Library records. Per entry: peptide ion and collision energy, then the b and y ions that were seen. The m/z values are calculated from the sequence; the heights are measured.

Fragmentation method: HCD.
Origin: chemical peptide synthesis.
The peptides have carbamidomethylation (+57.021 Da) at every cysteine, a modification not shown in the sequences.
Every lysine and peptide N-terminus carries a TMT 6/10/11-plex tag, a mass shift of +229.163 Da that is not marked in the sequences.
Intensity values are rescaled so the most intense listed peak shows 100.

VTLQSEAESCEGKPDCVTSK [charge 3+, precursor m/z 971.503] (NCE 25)
823.45 33 y5
939.49 100 b13 2+
1035.53 67 y7
1045.53 67 b15 2+

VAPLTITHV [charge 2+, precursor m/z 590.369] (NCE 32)
255.15 100 y2
329.24 12 b1
356.19 40 y3
400.28 31 b2
469.28 4 y4
497.33 2 b3
531.83 28 b8 2+
570.32 3 y5
610.41 20 b4
711.46 56 b5
780.46 4 y7
824.54 39 b6
851.50 3 y8
925.59 74 b7

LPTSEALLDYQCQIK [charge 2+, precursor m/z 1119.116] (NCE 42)
343.25 100 b1
376.28 71 y1
440.31 5 b2
489.36 26 y2
541.35 7 b3
617.42 11 y3
628.39 6 b4
757.43 22 b5
777.45 15 y4
828.47 24 b6
905.51 5 y5
941.55 9 b7
1054.63 3 b8
1068.57 8 y6
1169.66 8 b9
1183.60 4 y7
1296.68 2 y8
1409.77 1 y9

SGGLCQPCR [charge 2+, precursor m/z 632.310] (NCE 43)
175.12 65 y1
317.20 29 b1
335.15 5 y2
374.22 12 b2
431.25 70 b3
432.20 41 y3
544.33 100 b4
560.26 8 y4
704.36 65 b5
720.29 11 y5
832.42 48 b6
890.40 7 y7
947.42 27 y8

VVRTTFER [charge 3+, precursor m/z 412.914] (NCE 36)
175.12 100 y1
226.12 4 y3 2+
292.71 11 b3 2+
304.16 12 y2
329.24 46 b1
393.76 8 b5 2+
405.22 2 y6 2+
428.31 19 b2
451.23 28 y3
454.75 13 y7 2+
467.29 7 b6 2+
531.81 19 b7 2+
552.28 26 y4
653.33 25 y5
908.49 2 y7

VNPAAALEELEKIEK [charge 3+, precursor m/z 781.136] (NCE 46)
329.24 87 b1
376.28 50 y1
443.28 100 b2
488.33 11 y4 2+
505.32 37 y2
540.33 14 b3
552.86 4 y5 2+
609.40 6 y6 2+
611.37 37 b4
618.40 29 y3
673.92 3 y7 2+
682.41 38 b5
738.44 3 y8 2+
753.45 39 b6
794.98 3 y9 2+
830.50 4 y10 2+
862.50 3 b12 2+
866.02 3 y11 2+
866.53 13 b7
901.54 2 y12 2+
950.06 3 y13 2+
975.66 8 y4
995.57 11 b8
1104.70 6 y5
1124.61 10 b9
1217.79 4 y6
1237.70 3 b10
1346.83 3 y7
1366.74 4 b11
1475.87 3 y8
1588.96 2 y9
1659.99 2 y10

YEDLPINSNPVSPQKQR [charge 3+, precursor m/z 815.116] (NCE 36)
175.12 13 y1
303.18 4 y2
393.23 10 b1
443.28 10 y5 2+
486.79 10 y6 2+
522.28 12 b2
584.85 40 y8 2+
637.30 88 b3
641.88 6 y9 2+
660.44 2 y3
685.39 8 y10 2+
742.41 8 y11 2+
750.39 100 b4
847.48 25 y13 2+
885.55 33 y5
904.02 15 y14 2+
960.52 29 b6
961.54 15 y15 2+
972.58 38 y6
1026.06 4 y16 2+
1071.65 10 y7
1074.57 8 b7
1135.12 8 b16 2+
1161.60 6 b8
1168.70 44 y8
1275.64 15 b9
1282.74 8 y9
1369.77 6 y10
1483.82 6 y11
1693.95 4 y13

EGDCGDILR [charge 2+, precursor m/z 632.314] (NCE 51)
175.12 100 y1
288.20 12 y2
359.21 20 b1
401.29 32 y3
416.23 12 b2
516.31 2 y4
531.26 47 b3
573.34 2 y5
691.29 6 b4
733.37 7 y6
748.31 7 b5
863.34 23 b6
905.41 1 y8

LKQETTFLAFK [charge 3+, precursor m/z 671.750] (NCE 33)
343.25 6 b1
350.76 7 b2 2+
376.28 26 y1
414.79 10 b3 2+
479.31 36 b4 2+
523.34 49 y2
529.83 33 b5 2+
580.36 64 b6 2+
594.38 75 y3
653.89 100 b7 2+
700.51 2 b2
707.47 41 y4
710.43 77 b8 2+
745.95 56 b9 2+
819.49 10 b10 2+
836.00 15 y10 2+
854.53 22 y5
955.58 12 y6
957.61 4 b4
1056.63 11 y7
1058.66 4 b5
1159.71 4 b6
1185.67 4 y8
1306.78 4 b7
1313.73 2 y9
1419.86 4 b8
1490.90 2 b9

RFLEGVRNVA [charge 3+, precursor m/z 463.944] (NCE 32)
189.12 13 y2
193.64 42 b1 2+
267.17 13 b2 2+
323.72 11 b3 2+
386.27 5 b1
388.24 58 b4 2+
416.75 29 b5 2+
459.27 26 y4
466.28 55 b6 2+
544.33 24 b7 2+
558.34 16 y5
601.35 3 b8 2+
615.36 100 y6
744.40 42 y7
857.48 11 y8
1004.55 8 y9

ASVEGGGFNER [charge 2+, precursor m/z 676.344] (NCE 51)
175.12 100 y1
301.21 58 b1
304.16 13 y2
340.16 3 y6 2+
388.24 81 b2
418.20 8 y3
487.31 46 b3
565.27 2 y4
616.35 25 b4
622.29 2 y5
673.37 14 b5
679.32 2 y6
730.39 24 b6
736.34 15 y7
787.41 23 b7
865.38 3 y8

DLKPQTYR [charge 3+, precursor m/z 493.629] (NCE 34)
175.12 68 y1
332.67 3 y5 2+
338.18 5 y2
345.20 34 b1
408.27 100 b3 2+
439.23 4 y3
456.80 4 b4 2+
458.28 7 b2
511.30 15 y6 2+
520.83 43 b5 2+
567.85 65 y7 2+
571.35 51 b6 2+
652.88 39 b7 2+
664.34 19 y5

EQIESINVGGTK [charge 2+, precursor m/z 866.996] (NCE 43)
359.21 82 b1
376.28 31 y1
459.28 23 y7 2+
477.32 14 y2
487.27 100 b2
534.34 19 y3
591.37 51 y4
600.36 31 b3
690.43 20 y5
729.40 56 b4
804.48 25 y6
816.43 53 b5
917.56 6 y7
929.51 11 b6
1004.59 6 y8
1043.56 28 b7
1133.64 7 y9
1142.63 6 b8

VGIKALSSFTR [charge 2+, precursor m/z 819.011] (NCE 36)
175.12 99 y1
276.17 17 y2
329.24 100 b1
386.26 38 b2
423.24 9 y3
464.32 14 b5 2+
499.34 38 b3
510.27 18 y4
520.87 21 b6 2+
564.38 23 b7 2+
569.84 15 y8 2+
597.30 23 y5
607.90 28 b8 2+
626.38 7 y9 2+
654.90 77 y10 2+
681.43 53 b9 2+
710.38 13 y6
731.96 46 b10 2+
781.42 36 y7
856.60 31 b4
927.64 24 b5
1040.72 15 b6
1127.76 11 b7
1138.68 26 y8
1214.79 8 b8
1251.76 9 y9
1308.78 72 y10
1361.86 8 b9
1462.90 24 b10